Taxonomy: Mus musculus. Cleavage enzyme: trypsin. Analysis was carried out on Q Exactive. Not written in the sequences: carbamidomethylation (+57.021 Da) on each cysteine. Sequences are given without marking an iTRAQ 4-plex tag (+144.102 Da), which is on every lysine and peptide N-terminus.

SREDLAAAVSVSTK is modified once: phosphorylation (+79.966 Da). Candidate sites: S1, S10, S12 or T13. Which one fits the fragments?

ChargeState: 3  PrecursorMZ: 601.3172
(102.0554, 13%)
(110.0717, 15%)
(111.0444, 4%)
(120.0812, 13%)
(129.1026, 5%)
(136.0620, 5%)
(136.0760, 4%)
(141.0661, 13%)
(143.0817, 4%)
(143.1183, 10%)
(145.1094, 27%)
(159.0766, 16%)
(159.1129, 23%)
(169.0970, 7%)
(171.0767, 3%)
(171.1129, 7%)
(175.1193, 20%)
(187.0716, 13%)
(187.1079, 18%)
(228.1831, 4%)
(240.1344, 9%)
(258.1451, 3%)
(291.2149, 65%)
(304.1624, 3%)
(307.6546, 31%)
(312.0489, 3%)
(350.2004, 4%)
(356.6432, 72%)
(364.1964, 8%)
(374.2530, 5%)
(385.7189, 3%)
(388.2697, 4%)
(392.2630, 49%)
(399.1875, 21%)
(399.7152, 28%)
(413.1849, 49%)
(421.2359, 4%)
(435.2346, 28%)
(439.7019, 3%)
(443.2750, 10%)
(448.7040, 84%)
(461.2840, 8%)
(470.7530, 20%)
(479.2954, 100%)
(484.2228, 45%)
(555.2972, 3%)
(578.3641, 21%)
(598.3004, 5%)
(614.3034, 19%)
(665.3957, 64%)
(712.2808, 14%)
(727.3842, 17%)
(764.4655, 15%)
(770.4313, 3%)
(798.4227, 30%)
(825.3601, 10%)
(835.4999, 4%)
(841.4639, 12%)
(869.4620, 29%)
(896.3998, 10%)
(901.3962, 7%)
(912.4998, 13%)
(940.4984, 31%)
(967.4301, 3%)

Ion evidence (b4(2+) at 356.6432, b6(2+) at 448.7040 and y5 at 665.3957) fits S1, not S10. There is a fit between b4(2+) at 356.6432, b6(2+) at 448.7040 and y3 at 479.2954 and S1, and none between b4(2+) at 356.6432, b6(2+) at 448.7040 and y3 at 479.2954 and S12. For b4(2+) at 356.6432, b6(2+) at 448.7040 and y3 at 479.2954, S1 gives a match and placement on T13 gives none. Position of the modification: S1. Written out: S[Phospho]REDLAAAVSVSTK.

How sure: confident
Marked peaks:
y1	291.2149
y2	392.2630
y3	479.2954
y4	578.3641
y5	665.3957
y6	764.4655
y7	835.4999
b4	712.2808
b4(2+)	356.6432
b5	825.3601
b5(2+)	413.1849
b6	896.3998
b6(2+)	448.7040
b7	967.4301
b7(2+)	484.2228
y2-H2O	374.2530
y3-H2O	461.2840
b4-H3PO4	614.3034
b4-H3PO4(2+)	307.6546
b5-H3PO4	727.3842
b5-H3PO4(2+)	364.1964
b6-H3PO4	798.4227
b6-H3PO4(2+)	399.7152
b6-H2O(2+)	439.7019
b7-H3PO4	869.4620
b7-H3PO4(2+)	435.2346
b8-H3PO4	940.4984
b8-H3PO4(2+)	470.7530
AA internal	143.0817
AV-CO internal	143.1183
VS-CO internal	159.1129
VS-H2O internal	169.0970
AV internal	171.1129
VS internal	187.1079
AVS-H2O internal	240.1344
AVS internal	258.1451
imm(E)	102.0554
tag ion	145.1094